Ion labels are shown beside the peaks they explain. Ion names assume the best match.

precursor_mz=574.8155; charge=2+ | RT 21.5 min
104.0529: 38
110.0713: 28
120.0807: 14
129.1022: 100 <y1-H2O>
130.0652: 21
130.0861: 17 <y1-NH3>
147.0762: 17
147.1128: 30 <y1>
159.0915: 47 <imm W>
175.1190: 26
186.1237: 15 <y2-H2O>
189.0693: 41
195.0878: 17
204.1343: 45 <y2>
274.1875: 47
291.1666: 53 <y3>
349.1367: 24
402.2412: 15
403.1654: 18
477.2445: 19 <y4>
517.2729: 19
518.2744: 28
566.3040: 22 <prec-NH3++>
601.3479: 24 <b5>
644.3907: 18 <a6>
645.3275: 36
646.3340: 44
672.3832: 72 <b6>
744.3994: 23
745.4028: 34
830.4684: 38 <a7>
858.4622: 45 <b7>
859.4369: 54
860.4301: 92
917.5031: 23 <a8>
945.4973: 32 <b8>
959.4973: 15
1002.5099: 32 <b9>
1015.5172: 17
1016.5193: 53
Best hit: RYPIAAWSGK
ID confidence: 0.99
Theoretical neutral mass: 1147.6138 Da
Precursor mass error: +2.3 ppm
Explained intensity: 47%
Backbone bonds with an ion: 5 of 9
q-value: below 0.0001
Protein match: L,D-TPase catalytic domain-containing protein (Amuc_0582, B2UPE2)
Location: 88-97
Precursor neutral mass: 1147.616 Da

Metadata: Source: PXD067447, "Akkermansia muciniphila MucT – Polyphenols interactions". The sample was obtained from Akkermansia muciniphila ATCC BAA-835. Recorded for this sample: strain: MucT (ATCC BAA-835); material: cells; medium: basal medium; treatment: vehicle control; time: 21 h. The peptides result from digestion with trypsin. MS/MS on Orbitrap Exploris 480, fragmentation by HCD.